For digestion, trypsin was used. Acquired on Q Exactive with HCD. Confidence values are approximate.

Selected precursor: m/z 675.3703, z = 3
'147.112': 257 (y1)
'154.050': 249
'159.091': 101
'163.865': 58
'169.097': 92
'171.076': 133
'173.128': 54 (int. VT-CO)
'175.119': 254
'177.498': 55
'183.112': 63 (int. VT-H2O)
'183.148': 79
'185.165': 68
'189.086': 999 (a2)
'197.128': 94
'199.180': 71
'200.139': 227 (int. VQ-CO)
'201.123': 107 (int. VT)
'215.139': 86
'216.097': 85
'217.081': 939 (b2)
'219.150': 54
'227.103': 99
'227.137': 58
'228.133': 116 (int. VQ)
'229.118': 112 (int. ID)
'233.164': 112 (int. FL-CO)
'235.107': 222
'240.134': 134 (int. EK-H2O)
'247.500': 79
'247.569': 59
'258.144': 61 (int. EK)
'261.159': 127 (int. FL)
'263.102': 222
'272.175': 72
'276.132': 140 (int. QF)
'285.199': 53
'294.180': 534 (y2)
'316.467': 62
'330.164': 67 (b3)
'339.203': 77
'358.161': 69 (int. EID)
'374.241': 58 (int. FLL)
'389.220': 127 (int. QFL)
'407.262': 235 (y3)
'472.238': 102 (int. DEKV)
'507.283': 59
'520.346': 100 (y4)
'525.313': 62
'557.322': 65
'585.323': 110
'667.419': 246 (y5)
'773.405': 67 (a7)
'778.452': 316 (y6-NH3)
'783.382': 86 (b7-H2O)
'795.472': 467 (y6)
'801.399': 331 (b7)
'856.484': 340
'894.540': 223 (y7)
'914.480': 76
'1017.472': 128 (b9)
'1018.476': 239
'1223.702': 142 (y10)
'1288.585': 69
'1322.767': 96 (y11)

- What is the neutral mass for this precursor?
  That works out to 2023.089 Da: (m/z − 1.00728) × 3.

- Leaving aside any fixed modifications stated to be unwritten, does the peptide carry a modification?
  No reportable modification.

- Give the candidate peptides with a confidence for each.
  SEIDEKVTDLVQFLLFK
Reliability: firm

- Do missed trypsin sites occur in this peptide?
  1; cleavage was missed after K6.

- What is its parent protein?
  Melanoma-associated antigen 10 (MAGEA10, P43363), residues 132 to 148.

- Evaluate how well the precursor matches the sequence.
  Calculated m/z: 675.3699; error: +0.6 ppm.

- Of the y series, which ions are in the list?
  y1, y2, y3, y4, y5, y6, y7, y10 and y11.